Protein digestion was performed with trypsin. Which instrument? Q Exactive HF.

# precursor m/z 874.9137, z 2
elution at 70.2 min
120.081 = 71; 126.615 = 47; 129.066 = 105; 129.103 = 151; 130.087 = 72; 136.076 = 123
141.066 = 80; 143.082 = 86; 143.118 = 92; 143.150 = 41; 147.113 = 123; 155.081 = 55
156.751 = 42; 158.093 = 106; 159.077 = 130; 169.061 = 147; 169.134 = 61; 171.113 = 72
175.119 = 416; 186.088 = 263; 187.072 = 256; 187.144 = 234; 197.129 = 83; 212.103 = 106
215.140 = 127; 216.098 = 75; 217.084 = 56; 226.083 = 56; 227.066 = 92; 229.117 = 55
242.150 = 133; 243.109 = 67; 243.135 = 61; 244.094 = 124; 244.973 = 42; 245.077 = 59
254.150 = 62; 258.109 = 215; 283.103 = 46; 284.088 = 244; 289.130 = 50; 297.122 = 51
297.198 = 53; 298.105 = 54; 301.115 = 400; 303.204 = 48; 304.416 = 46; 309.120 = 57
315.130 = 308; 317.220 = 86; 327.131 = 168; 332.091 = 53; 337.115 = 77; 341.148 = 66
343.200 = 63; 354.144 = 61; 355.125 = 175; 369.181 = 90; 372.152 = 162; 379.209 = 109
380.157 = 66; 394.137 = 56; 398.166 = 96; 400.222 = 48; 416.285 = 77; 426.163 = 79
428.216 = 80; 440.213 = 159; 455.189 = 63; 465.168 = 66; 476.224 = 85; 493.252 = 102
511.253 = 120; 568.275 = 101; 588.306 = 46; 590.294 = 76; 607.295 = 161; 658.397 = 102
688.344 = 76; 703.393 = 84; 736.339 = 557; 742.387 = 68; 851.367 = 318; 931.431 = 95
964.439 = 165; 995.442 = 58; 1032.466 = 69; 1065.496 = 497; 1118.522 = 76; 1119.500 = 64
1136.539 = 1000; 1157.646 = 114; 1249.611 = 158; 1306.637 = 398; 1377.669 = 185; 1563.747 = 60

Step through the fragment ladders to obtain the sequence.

Precursor m/z = 874.9137, charge = 2+, neutral mass = 1747.813 Da.

The y series is read from the C-terminus and starts from water plus a proton (19.018):
y1 175.119: +156.101 = R
y3 379.209: +204.090 = a gap consistent with F + G
y4 493.252: +114.043 = N
y5 607.295: +114.043 = N
y6 736.339: +129.044 = E
y7 851.367: +115.028 = D
y9 1065.496: +214.129 = a gap consistent with L/I + T
y10 1136.539: +71.043 = A
y11 1249.611: +113.072 = L/I
y12 1306.637: +57.026 = G
y13 1377.669: +71.032 = A
y 1563.747: +186.078 = a gap consistent with W, or A + D, or E + G
End of the y ladder to MH+: 185.07 = a gap consistent with A + N, or G + Q

The b series is read from the N-terminus and starts from a proton (1.007):
b2 186.088: +185.081 = a gap consistent with A + N, or G + Q
b3 301.115: +115.027 = D
b4 372.152: +71.037 = A

What the steps support is [185.081]DAAGLA[214.129]DENN[204.090]R; they leave the rest open. L = Leu or Ile.

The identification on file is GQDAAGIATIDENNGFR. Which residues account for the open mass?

185.081 = GQ (calculated 185.080)
214.129 = TI (calculated 214.132)
204.090 = GF (calculated 204.090)
Total: 1747.813 Da calculated, 1747.813 Da from the precursor.

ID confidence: very high
Fragment annotation: {"y10": 1136.539, "y6": 736.339, "y9": 1065.496, "y1": 175.119, "b3": 301.115, "y12": 1306.637, "y7": 851.367, "int QDA": 315.130, "b2": 186.088, "int DA": 187.072, "b3-NH3": 284.088, "int TI-CO": 187.144, "int DAA": 258.109, "y13": 1377.669, "b4-NH3": 355.125, "b4": 372.152, "y5": 607.295, "y11": 1249.611, "b2-NH3": 169.061, "int AGI": 242.150, "int DA-CO": 159.077, "int TI": 215.140, "int QD": 244.094, "y3": 379.209, "a2": 158.093, "int AG": 129.066, "y4": 493.252, "int GI-CO": 143.118, "int DE-H2O": 227.066, "int AA": 143.082, "y4-NH3": 476.224, "int TI-H2O": 197.129, "b5-NH3": 426.163, "y10-H2O": 1118.522, "int QD-CO": 216.098, "int GI": 171.113, "immonium F": 120.081, "y10-NH3": 1119.500, "int GIAT": 343.200, "b4-H2O": 354.144, "y15": 1563.747, "int DE": 245.077, "int DE-CO": 217.084, "int ID": 229.117, "b3-H2O": 283.103}